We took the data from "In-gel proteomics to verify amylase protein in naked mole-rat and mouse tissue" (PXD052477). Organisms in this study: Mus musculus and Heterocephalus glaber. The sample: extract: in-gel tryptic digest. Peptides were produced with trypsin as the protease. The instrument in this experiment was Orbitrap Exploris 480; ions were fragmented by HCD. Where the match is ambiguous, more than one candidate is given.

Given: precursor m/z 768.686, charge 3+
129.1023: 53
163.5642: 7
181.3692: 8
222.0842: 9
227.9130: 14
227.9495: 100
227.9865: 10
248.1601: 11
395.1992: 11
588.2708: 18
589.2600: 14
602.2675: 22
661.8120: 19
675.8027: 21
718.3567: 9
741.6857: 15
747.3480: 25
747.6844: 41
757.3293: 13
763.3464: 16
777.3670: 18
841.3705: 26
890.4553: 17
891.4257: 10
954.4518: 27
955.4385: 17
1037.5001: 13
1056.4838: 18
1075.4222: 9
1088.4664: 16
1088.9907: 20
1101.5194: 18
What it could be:
1. KSEEDGKEYHFISTEEM[Oxidation]TK, 90%
Modifications: oxidation on M17 | Molecular formula: C98H150N24O38S | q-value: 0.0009 | Protein's organism: Mus musculus | Precursor neutral mass: 2303.036 Da | Order not shown by the fragments: S2-D5, G6-H10, S13-E16, T18-K19
Identified fragments:
| m/z | ion |
|---|---|
| 248.1601 | y2 |
| 395.1992 | y3 |
| 841.3705 | y7 |
| 954.4518 | y8 |
| 1101.5194 | y9 |
| 1088.4664 | y18++ |
| 589.2600 | b5 |
| 602.2675 | b10++ |
| 675.8027 | b11++ |
| 955.4385 | b16++ |
| 129.1023 | y1-H2O |
| 777.3670 | y7-CH4SO |
| 890.4553 | y8-CH4SO |
| 1056.4838 | y18-CH4SO++ |
| 757.3293 | b7-NH3 |